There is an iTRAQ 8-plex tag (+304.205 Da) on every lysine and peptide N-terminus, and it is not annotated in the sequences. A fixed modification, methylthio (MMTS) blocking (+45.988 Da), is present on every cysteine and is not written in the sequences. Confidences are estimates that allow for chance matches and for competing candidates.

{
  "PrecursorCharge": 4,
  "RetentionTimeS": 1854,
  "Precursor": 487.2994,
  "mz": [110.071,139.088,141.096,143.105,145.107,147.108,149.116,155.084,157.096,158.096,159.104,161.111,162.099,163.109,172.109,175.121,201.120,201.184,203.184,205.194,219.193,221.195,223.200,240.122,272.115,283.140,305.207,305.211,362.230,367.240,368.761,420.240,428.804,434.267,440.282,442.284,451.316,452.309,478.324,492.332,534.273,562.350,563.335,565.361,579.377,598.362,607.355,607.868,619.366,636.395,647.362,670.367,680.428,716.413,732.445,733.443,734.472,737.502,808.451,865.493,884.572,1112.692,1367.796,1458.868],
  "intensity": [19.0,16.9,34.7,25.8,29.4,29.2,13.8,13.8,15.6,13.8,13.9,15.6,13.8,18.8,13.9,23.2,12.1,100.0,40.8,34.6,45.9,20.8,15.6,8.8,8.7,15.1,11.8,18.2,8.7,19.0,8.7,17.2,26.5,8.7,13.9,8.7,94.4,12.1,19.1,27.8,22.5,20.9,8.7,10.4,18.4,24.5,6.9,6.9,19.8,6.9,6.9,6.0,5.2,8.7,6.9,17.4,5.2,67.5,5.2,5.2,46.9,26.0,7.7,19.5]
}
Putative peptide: KFVETPGQK (confidence 0.99)
Calculated mass: 1945.1765 Da
Intensity explained: 33%
Backbone bonds with an ion: 8 of 8
Protein: Lupus La protein (SSB, P05455)
Position in protein: 166-174
Residues the ladder does not order: none
Fragment matches: int PGQ (283.140), tag ion (305.211), y1 (451.316), b3 2+ (492.332), y2-NH3 (562.350), y2 (579.377), b5-H2O 2+ (598.362), y3-NH3 (619.366), y3 (636.395), y4-NH3 (716.413), y4 (733.443), b1 (737.502), b2 (884.572), b4 (1112.692), b7 (1367.796)

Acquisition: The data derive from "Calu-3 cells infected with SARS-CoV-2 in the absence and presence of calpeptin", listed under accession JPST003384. Species of origin: Homo sapiens. Conditions of this sample: strain: Calu-3; material: cells. Protease for the digest: trypsin. Instrument of acquisition: TripleTOF 5600.